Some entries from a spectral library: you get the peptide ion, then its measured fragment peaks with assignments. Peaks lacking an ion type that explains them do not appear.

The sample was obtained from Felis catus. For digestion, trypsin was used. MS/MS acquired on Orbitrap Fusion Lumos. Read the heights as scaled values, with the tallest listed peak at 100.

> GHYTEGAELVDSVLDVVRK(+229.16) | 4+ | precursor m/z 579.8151
#1 mass = 102.0549; intensity = 5; id = immonium E
#2 mass = 110.0712; intensity = 8; id = immonium H
#3 mass = 136.0755; intensity = 5; id = immonium Y
#4 mass = 195.0873; intensity = 6; id = b2+
#5 mass = 230.1700; intensity = 9; id = tag ion
#6 mass = 328.1861; intensity = 3; id = int. LVD
#7 mass = 358.1507; intensity = 9; id = b3+
#8 mass = 365.7602; intensity = 13; id = y4++
#9 mass = 376.2757; intensity = 14; id = y1+
#10 mass = 414.1711; intensity = 2; id = b8-H2O++
#11 mass = 423.2746; intensity = 4; id = y5++
#12 mass = 459.1982; intensity = 4; id = b4+
#13 mass = 479.8155; intensity = 11; id = y6++
#14 mass = 515.3504; intensity = 3; id = y2-NH3+
#15 mass = 529.3485; intensity = 8; id = y7++
#16 mass = 572.8661; intensity = 48; id = y8++
#17 mass = 588.2405; intensity = 4; id = b5+
#18 mass = 614.4185; intensity = 4; id = y3-NH3+
#19 mass = 621.3753; intensity = 7; id = y9-H2O++
#20 mass = 630.3795; intensity = 100; id = y9++
#21 mass = 645.2628; intensity = 6; id = b6+
#22 mass = 679.9135; intensity = 47; id = y10++
#23 mass = 688.3046; intensity = 4; id = a7+
#24 mass = 698.2897; intensity = 4; id = b7-H2O+
#25 mass = 716.2987; intensity = 10; id = b7+
#26 mass = 736.4557; intensity = 11; id = y11++
#27 mass = 817.3448; intensity = 4; id = a8+
#28 mass = 827.3298; intensity = 5; id = b8-H2O+
#29 mass = 828.5118; intensity = 4; id = y5-NH3+
#30 mass = 845.3420; intensity = 30; id = b8+
#31 mass = 941.5914; intensity = 2; id = y6-NH3+
#32 mass = 958.4222; intensity = 10; id = b9+
Certainty: 0.99